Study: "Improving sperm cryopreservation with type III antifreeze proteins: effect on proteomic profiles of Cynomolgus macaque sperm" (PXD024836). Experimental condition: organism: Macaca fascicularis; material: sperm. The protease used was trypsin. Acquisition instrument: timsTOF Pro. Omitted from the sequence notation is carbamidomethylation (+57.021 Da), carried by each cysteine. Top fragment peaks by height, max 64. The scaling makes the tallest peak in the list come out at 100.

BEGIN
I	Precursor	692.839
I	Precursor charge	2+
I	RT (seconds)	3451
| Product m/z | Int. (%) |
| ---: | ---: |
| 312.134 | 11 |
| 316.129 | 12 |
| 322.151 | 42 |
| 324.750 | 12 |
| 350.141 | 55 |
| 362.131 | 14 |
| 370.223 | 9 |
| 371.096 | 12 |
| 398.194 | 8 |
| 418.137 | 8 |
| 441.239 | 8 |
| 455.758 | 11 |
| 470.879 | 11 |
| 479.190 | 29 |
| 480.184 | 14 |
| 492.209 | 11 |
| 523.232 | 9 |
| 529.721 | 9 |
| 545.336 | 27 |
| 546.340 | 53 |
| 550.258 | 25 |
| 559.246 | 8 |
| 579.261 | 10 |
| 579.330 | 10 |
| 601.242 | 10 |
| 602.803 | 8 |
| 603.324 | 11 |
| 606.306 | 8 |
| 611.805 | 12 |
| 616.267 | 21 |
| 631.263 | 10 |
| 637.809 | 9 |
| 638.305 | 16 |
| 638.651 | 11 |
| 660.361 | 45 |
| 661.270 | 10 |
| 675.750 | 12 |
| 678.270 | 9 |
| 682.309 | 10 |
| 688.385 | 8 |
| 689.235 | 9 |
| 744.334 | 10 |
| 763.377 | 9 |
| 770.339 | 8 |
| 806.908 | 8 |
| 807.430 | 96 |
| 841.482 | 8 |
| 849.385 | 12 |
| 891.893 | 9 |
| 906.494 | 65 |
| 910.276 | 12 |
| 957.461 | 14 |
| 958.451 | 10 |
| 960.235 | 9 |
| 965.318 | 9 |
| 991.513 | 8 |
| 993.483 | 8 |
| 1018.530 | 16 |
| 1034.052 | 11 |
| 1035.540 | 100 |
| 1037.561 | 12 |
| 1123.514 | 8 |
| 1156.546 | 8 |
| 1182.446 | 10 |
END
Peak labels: {"545.336": "y5+", "660.361": "y6+", "807.430": "y7+", "906.494": "y8+", "1035.540": "y9+", "479.190": "b3+", "602.803": "y10-NH3++", "322.151": "a2+"}
Assignment: YWEVFDGTVIR, very strong
Chemical formula: C66H93N15O18
Calculated monoisotopic mass: 1383.6823 Da
Backbone bonds with an ion: 5 of 10
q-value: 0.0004
Neutral mass: 1383.663 Da